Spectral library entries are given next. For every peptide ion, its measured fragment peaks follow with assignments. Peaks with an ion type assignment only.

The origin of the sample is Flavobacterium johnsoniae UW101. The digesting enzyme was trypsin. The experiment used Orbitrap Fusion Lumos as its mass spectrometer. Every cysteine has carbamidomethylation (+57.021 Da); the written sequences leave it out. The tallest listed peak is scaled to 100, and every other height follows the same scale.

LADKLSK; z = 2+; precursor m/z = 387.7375
661.384  61 y6
643.373  7 y6-18
628.364  1 b6
590.347  34 y5
572.337  4 y5-18
541.331  3 b5
523.321  3 b5-18
475.322  21 y4
457.311  3 y4-18
444.243  6 int(DKLS)
428.248  28 b4
410.238  16 b4-18
400.254  3 a4
357.211  11 int(DKL)
347.227  22 y3
331.196  8 y6^2+
329.217  7 y3-18
322.191  1 y6-18^2+
315.165  8 int(ADK)
300.154  2 b3
295.678  3 y5^2+
244.128  13 int(DK)
242.185  2 int(KL)
238.165  1 y4^2+
234.144  19 y2
216.133  6 y2-18
201.122  1 int(LS)
187.070  2 int(AD)
185.128  13 b2
159.076  1 int(AD-28)
157.133  33 a2
147.112  8 y1
130.085  6 y1-17
129.101  29 y1-18
86.096  100 imm(L/I)
Certainty: very high

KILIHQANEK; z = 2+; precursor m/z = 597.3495
1065.599  28 y9
1047.590  12 b9
952.515  89 y8
935.495  7 y8-17
918.547  6 b8
839.432  49 y7
726.348  93 y6
709.323  6 y6-17
708.340  7 y6-18
605.409  8 b5
589.291  22 y5
588.839  13 parent-17^2+
572.265  14 y5-17
533.304  9 y9^2+
492.290  7 int(LIHQ)
476.762  17 y8^2+
468.352  10 b4
461.233  21 y4
440.358  10 a4
390.196  8 y3
364.233  6 int(LIH)
363.678  23 y6^2+
355.268  11 b3
338.242  8 b3-17
337.259  10 b3-18
327.274  7 a3
266.123  10 int(HQ)
258.143  11 y2-18
251.149  6 int(IH)
242.185  10 b2
227.174  6 int(IL)
225.158  7 b2-17
224.174  6 b2-18
214.190  7 a2
199.179  8 int(IL-28)
147.112  13 y1
130.085  7 y1-17
129.101  100 y1-18
110.070  8 imm(H)
Certainty: very high

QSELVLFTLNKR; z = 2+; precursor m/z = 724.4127
1319.758  8 y11
1232.726  19 y10
1215.712  3 y10-17
1103.686  25 y9
1086.664  2 y9-17
990.604  55 y8
973.581  4 y8-17
891.536  100 y7
874.511  7 y7-17
873.526  3 y7-18
778.453  65 y6
761.428  6 y6-17
715.407  10 parent-18^2+
652.364  4 b6-18
631.386  30 y5
614.359  4 y5-17
540.266  6 b5-17
539.280  8 b5-18
530.339  8 y4
513.312  2 y4-17
458.223  7 b4
446.272  3 y7^2+
441.196  18 b4-17
440.212  18 b4-18
430.228  2 a4
429.232  3 int(SELV)
417.254  6 y3
400.228  7 y3-17
362.206  4 int(LFT)
345.139  24 b3
330.164  7 int(SEL)
328.112  15 b3-17
327.129  22 b3-18
303.213  6 y2
286.186  3 y2-17
243.145  3 int(NK)
243.133  5 int(EL)
217.081  5 int(SE)
216.097  17 b2
215.138  2 int(TL)
213.159  4 int(LV)
199.070  7 b2-17
198.086  15 b2-18
188.102  5 a2
185.164  5 int(LV-28)
175.118  21 y1
Certainty: very high

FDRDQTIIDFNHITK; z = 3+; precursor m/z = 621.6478
1365.634  7 b11
1104.527  17 b9
987.519  47 y8
970.495  7 y8-17
876.418  50 b7
874.436  55 y7
858.411  9 b7-18
857.417  7 y7-17
848.421  48 a7
763.333  100 b6
759.411  24 y6
745.322  56 b6-18
735.338  38 a6
662.286  22 b5
634.292  10 a5
612.343  11 y5
534.228  19 b4
514.202  34 int(DFNH)
512.259  6 int(FNHI)
498.302  10 y4
399.176  17 int(FNH)
382.172  6 b6^2+
373.659  6 b6-17^2+
373.165  9 b6-18^2+
365.191  7 int(NHI)
361.243  7 y3
252.108  9 int(NH)
251.149  11 int(HI)
248.159  12 y2
235.106  7 a2
223.154  9 int(HI-28)
Certainty: very high